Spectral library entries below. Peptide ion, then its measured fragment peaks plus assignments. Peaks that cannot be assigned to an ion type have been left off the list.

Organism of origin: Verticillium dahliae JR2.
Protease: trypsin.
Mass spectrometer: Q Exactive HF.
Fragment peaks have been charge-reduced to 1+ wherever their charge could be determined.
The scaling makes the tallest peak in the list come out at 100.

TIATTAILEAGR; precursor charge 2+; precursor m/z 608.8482
• 84.045 ... 2 <immonium E-H2O>
• 86.097 ... 13 <immonium L/I>
• 145.097 ... 1 <int(AT-CO)>
• 155.082 ... 2 <int(AT-H2O)>
• 173.092 ... 4 <int(AT)>
• 175.119 ... 5 <y_1>
• 185.092 ... 4 <int(TT-H2O)>
• 187.144 ... 100 <a_2>
• 203.104 ... 1 <int(TT)>
• 215.139 ... 36 <b_2>
• 232.140 ... 1 <y_2>
• 268.167 ... 3 <b_3-H2O>
• 286.177 ... 8 <b_3>
• 303.178 ... 8 <y_3>
• 369.214 ... 1 <b_4-H2O>
• 387.223 ... 1 <b_4>
• 432.220 ... 8 <y_4>
• 541.297 ... 3 <b_6-H2O>
• 545.305 ... 18 <y_5>
• 658.391 ... 15 <y_6>
• 729.426 ... 20 <y_7>
• 812.457 ... 2 <y_8-H2O>
• 830.477 ... 21 <y_8>
• 931.519 ... 26 <y_9>
• 1002.559 ... 68 <y_10>
Estimated probability: 0.99

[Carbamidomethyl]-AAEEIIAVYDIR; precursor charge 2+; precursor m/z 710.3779
• 101.071 ... 38 <a_1>
• 102.056 ... 4 <immonium E>
• 136.076 ... 2 <immonium Y>
• 143.118 ... 2 <int(AV-CO)>
• 158.092 ... 1 <y_1-NH3>
• 171.113 ... 1 <int(AV)>
• 172.108 ... 92 <a_2>
• 175.119 ... 16 <y_1>
• 200.103 ... 67 <b_2>
• 201.087 ... 4 <int(AE)>
• 215.139 ... 7 <int(EI-CO)>
• 231.098 ... 2 <int(EE-CO)>
• 241.081 ... 2 <int(EE-H2O)>
• 243.135 ... 10 <int(EI)>
• 259.092 ... 21 <int(EE)>
• 271.177 ... 2 <y_2-NH3>
• 288.203 ... 100 <y_2>
• 301.151 ... 2 <a_3>
• 329.145 ... 35 <b_3>
• 330.132 ... 5 <int(AEE)>
• 354.165 ... 5 <int(EEI-H2O)>
• 372.175 ... 13 <int(EEI)>
• 403.229 ... 6 <y_3>
• 430.194 ... 6 <a_4>
• 440.176 ... 2 <b_4-H2O>
• 443.217 ... 2 <int(AEEI)>
• 458.187 ... 80 <b_4>
• 543.279 ... 4 <a_5>
• 549.266 ... 4 <y_4-NH3>
• 566.295 ... 18 <y_4>
• 571.270 ... 23 <b_5>
• 665.361 ... 24 <y_5>
• 684.360 ... 3 <b_6>
• 736.397 ... 65 <y_6>
• 755.396 ... 2 <b_7>
• 849.483 ... 82 <y_7>
• 962.567 ... 37 <y_8>
• 1091.609 ... 30 <y_9>
• 1220.650 ... 52 <y_10>
• 1291.691 ... 6 <y_11>
Estimated probability: 0.85

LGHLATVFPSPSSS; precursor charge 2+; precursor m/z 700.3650
• 110.072 ... 8 <immonium H>
• 120.081 ... 16 <immonium F>
• 157.097 ... 18 <int(PS-CO)>
• 167.081 ... 13 <int(PS-H2O)>
• 175.071 ... 18 <y_2-H2O>
• 185.092 ... 44 <int(PS)>
• 193.082 ... 17 <y_2>
• 201.123 ... 7 <int(TV)>
• 254.113 ... 19 <int(SPS-H2O)>
• 272.125 ... 10 <int(SPS)>
• 280.113 ... 9 <y_3>
• 282.145 ... 9 <int(PSP)>
• 308.171 ... 19 <b_3>
• 359.154 ... 13 <y_4-H2O>
• 369.177 ... 9 <int(PSPS)>
• 377.167 ... 100 <y_4>
• 421.253 ... 9 <b_4>
• 464.196 ... 9 <y_5>
• 492.294 ... 13 <b_5>
• 561.245 ... 25 <y_6>
• 575.334 ... 11 <b_6-H2O>
• 593.341 ... 14 <b_6>
• 674.399 ... 40 <b_7-H2O>
• 692.408 ... 36 <b_7>
• 708.313 ... 13 <y_7>
• 811.477 ... 7 <a_8>
• 821.466 ... 14 <b_8-H2O>
• 839.478 ... 51 <b_8>
• 1005.550 ... 8 <b_10-H2O>
• 1023.560 ... 12 <b_10>
Estimated probability: 0.99

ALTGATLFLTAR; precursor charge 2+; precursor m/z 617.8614
• 86.097 ... 48 <immonium L/I>
• 120.081 ... 11 <immonium F>
• 157.134 ... 100 <a_2>
• 159.077 ... 20 <int(TG)>
• 173.093 ... 3 <int(AT)>
• 175.119 ... 16 <y_1>
• 185.129 ... 61 <b_2>
• 187.144 ... 10 <int(LT-CO)>
• 197.128 ... 3 <int(LT-H2O)>
• 212.103 ... 8 <int(TGA-H2O)>
• 215.139 ... 11 <int(LT)>
• 230.114 ... 19 <int(TGA)>
• 246.157 ... 7 <y_2>
• 268.167 ... 4 <b_3-H2O>
• 286.177 ... 9 <b_3>
• 325.189 ... 10 <b_4-H2O>
• 331.162 ... 6 <int(TGAT)>
• 343.198 ... 4 <b_4>
• 347.204 ... 18 <y_3>
• 386.242 ... 4 <a_5>
• 396.223 ... 9 <b_5-H2O>
• 414.235 ... 3 <b_5>
• 460.289 ... 23 <y_4>
• 497.269 ... 6 <b_6-H2O>
• 607.357 ... 81 <y_5>
• 608.860 ... 3 <precursor-H2O(2+)>
• 720.439 ... 42 <y_6>
• 821.490 ... 76 <y_7>
• 892.525 ... 32 <y_8>
• 931.534 ... 4 <y_9-H2O>
• 949.550 ... 69 <y_9>
• 1032.582 ... 13 <y_10-H2O>
• 1050.595 ... 89 <y_10>
• 1145.661 ... 4 <y_11-H2O>
Estimated probability: 0.99